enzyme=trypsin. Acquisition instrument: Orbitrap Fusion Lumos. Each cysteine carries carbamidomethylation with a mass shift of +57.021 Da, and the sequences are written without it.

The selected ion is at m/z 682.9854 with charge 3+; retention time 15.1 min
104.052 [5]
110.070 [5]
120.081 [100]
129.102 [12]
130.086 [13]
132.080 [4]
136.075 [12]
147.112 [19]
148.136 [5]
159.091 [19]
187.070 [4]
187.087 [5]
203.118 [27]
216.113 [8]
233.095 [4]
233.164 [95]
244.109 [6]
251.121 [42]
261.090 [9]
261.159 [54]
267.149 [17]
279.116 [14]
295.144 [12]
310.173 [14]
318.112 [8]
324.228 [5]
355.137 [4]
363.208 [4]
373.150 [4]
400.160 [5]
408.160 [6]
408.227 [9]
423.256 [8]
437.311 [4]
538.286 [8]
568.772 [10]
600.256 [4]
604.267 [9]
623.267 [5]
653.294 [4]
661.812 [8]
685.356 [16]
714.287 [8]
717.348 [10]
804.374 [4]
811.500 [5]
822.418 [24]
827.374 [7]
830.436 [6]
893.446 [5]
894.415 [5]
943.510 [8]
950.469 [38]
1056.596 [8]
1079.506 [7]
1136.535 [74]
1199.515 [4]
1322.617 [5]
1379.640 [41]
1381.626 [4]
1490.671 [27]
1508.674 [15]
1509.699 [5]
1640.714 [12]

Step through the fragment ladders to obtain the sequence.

Neutral mass 2045.934 Da (precursor m/z 682.9854, 3+).

y series, read from the C-terminus, starting from water plus a proton (19.018):
y1 147.112: +128.094 = K
y2 310.173: +163.061 = Y
y3 423.256: +113.083 = L/I
y4 538.286: +115.030 = D
y5 685.356: +147.070 = F
y6 822.418: +137.062 = H
y7 893.446: +71.028 = A
y8 950.469: +57.023 = G
y9 1079.506: +129.037 = E
y10 1136.535: +57.029 = G
y11 1322.617: +186.082 = W
y12 1379.640: +57.023 = G
y13 1508.674: +129.034 = E
Final y -> MH+: 538.27 = an unread stretch

b-ion ladder, read starting at the N-terminus, from a single proton (1.007):
b2 261.159: +260.152 = a gap that could be F + L/I
b3 408.227: +147.068 = F

Across the two ladders, b 408.227 to the complement of y 1508.674: 131.05 = M

So far the sequence reads {260.152}FMEGWGEGAHFDLYK, with masses in place of the unread parts. Each L may be isoleucine.

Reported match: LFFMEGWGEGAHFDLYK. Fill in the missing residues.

260.152 = LF (calculated 260.152)
Its calculated mass is 2045.935 Da, and the precursor gives 2045.934.

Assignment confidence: 99%
Assignments: y1 = 147.112, y2 = 310.173, y3 = 423.256, y4 = 538.286, y5 = 685.356, y6 = 822.418, y7 = 893.446, y8 = 950.469, y9 = 1079.506, y10 = 1136.535, y10 2+ = 568.772, y11 = 1322.617, y11 2+ = 661.812, y12 = 1379.640, y13 = 1508.674, b2 = 261.159, b3 = 408.227, y1-H2O = 129.102, y1-NH3 = 130.086, y11-NH3 2+ = 653.294, y13-H2O = 1490.671, a2 = 233.164, internal EG = 187.070, internal GW-CO = 216.113, internal ME-CO = 233.095, internal GW = 244.109, internal FM-CO = 251.121, internal ME = 261.090, internal FF-CO = 267.149, internal FM = 279.116, internal FF = 295.144, internal MEG = 318.112, internal EGW-H2O = 355.137, internal EGW = 373.150, internal HFD = 400.160, internal FME = 408.160, imm M = 104.052, imm H = 110.070, imm F = 120.081, imm Y = 136.075, imm W = 159.091